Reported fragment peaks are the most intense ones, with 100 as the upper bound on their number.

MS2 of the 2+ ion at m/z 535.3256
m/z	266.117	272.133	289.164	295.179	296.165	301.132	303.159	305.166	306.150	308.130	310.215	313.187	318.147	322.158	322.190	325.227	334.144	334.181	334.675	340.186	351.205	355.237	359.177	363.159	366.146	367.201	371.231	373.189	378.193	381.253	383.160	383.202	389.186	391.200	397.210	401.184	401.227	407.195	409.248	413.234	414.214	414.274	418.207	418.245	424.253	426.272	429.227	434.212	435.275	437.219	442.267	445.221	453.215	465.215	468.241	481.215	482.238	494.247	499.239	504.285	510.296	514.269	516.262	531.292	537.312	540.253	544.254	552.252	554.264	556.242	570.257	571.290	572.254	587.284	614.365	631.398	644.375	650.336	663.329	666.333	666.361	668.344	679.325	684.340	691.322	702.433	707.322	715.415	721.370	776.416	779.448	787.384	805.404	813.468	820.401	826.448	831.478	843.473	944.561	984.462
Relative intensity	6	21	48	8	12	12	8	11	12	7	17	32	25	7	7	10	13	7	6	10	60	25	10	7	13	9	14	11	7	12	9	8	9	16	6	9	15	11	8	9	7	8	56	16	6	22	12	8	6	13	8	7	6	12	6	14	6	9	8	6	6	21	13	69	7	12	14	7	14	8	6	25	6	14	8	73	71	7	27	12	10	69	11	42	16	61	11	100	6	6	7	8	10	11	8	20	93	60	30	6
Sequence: LLQALIENR
Confidence: 99%
Could also be: none in contention
Monoisotopic mass: 1068.6291 Da
Error: +7.0 ppm
Matched intensity: 31%
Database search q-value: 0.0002
Protein: Lon protease homolog, mitochondrial (LOC123424644, A0A8I6XCF5)
Residues: 130-138
Species: Hordeum vulgare
Stretches of unproven order: N8-R9
Peak identities:
289.164 → y2
313.187 → int(LQA)
355.237 → b3
401.184 → y3-NH3
409.248 → b4-NH3
413.234 → y7-H2O++
418.207 → y3
426.272 → b4
514.269 → y4-NH3
531.292 → y4
644.375 → y5
715.415 → y6
826.448 → y7-NH3
843.473 → y7

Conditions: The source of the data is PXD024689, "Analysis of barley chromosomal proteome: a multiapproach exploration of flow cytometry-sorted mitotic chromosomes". The sample was taken from Hordeum vulgare. The proteins had been digested by trypsin. The mass spectrometer was maXis.